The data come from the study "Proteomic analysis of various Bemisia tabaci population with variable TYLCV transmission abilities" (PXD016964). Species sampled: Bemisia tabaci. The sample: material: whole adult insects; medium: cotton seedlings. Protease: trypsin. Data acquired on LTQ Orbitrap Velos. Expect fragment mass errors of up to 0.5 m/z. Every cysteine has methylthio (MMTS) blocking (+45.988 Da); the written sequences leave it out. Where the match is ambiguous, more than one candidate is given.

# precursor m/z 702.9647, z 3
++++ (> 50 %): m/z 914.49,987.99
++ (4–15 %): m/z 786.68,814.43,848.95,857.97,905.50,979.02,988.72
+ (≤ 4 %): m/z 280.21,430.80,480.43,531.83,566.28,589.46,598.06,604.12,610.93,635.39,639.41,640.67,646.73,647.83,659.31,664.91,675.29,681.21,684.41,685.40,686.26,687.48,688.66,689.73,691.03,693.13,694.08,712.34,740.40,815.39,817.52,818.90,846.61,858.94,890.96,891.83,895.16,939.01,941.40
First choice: KKEESEESDDDMGFSLFN, 99%
Modified residues: none
Elemental formula: C88H131N21O37S
Bond coverage: 5 of 17
Protein's organism: Bemisia tabaci
Residues the ladder does not order: K1-M12, G13-F14
Interpreted peaks: y2 (280.21), y6 (684.41), b14²⁺ (814.43), b15-H2O²⁺ (848.95), b15²⁺ (857.97), b16-H2O²⁺ (905.50), b16²⁺ (914.49), b17-H2O²⁺ (979.02), b17²⁺ (987.99)